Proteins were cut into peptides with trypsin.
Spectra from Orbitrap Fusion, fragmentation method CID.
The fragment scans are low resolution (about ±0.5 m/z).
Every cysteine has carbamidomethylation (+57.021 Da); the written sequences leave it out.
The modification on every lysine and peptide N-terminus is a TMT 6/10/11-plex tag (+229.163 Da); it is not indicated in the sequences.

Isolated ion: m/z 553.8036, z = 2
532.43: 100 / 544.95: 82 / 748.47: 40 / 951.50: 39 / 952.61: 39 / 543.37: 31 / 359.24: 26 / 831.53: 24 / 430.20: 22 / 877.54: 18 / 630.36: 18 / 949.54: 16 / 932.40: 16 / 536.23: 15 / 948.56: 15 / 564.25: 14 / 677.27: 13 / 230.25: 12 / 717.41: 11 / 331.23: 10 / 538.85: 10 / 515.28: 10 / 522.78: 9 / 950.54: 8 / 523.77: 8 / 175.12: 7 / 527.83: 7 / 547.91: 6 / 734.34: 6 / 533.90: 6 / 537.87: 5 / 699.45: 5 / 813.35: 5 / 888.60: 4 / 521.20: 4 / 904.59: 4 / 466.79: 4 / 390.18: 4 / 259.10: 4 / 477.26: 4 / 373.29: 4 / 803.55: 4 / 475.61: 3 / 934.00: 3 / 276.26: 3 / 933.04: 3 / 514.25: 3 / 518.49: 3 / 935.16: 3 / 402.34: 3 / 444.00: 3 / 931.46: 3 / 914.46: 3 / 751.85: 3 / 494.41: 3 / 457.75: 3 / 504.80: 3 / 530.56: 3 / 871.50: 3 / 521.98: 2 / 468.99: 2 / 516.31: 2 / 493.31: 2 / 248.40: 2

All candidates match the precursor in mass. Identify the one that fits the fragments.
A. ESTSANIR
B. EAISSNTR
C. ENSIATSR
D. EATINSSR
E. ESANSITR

The answer is B. b and y ions matched: 6 for A, 14 for B, 4 for C, 6 for D and 7 for E.

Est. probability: 99%
Fragment ions:
ion	m/z
y1	175.12
y4-18^2	230.25
y2-17	259.10
y2	276.26
a1	331.23
b1	359.24
y3	390.18
a2	402.34
b2	430.20
y4	477.26
a3	515.28
b3	543.37
parent-18^2	544.95
y5	564.25
b4	630.36
y6	677.27
b5-18	699.45
b5	717.41
y7	748.47
b6-18	813.35
b6	831.53
b7-18	914.46
b7	932.40